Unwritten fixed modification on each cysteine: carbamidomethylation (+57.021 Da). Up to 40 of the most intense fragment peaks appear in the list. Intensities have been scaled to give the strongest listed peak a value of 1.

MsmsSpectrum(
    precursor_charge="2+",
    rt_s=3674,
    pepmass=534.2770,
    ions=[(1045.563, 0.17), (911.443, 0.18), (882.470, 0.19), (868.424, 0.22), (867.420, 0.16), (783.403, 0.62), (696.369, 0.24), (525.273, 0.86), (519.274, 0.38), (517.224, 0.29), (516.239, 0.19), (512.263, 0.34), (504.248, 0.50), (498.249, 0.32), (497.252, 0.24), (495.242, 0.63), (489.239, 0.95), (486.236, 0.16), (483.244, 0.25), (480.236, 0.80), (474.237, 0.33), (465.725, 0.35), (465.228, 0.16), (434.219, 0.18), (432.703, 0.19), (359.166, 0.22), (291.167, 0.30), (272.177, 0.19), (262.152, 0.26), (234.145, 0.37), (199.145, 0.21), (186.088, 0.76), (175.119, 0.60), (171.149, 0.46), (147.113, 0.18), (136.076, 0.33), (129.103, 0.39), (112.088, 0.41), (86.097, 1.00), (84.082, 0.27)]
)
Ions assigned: 175.119 y1; 696.369 y6; 783.403 y7; 882.470 y8; 186.088 b2; 516.239 b6; 525.273 prec-H2O++; 86.097 L/I immonium; 112.088 R-NH3 immonium; 136.076 Y immonium
Proposed peptides:
1. ANVSSGTYIR, high, 99%
Modified residues: none
Elemental formula: C45H74N14O16
Precursor error: -1.2 ppm
Explained intensity: 35%
Backbone bonds with an ion: 5 of 9
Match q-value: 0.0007
Protein: tRNA pseudouridine synthase 4 (PUS4, P48567)
Location: 277-286
Measured neutral mass: 1066.539 Da

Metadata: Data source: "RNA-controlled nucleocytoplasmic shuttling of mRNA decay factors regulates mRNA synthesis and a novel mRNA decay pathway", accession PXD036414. The sample was prepared from Saccharomyces cerevisiae. Sample details: treatment: anti-FLAG pull-down (bait Xrn1-FLAG); extract: SDS-PAGE in-gel tryptic digest. Digestion of the proteins employed trypsin. The peptide ions were fragmented by HCD; the mass spectrometer was Q Exactive.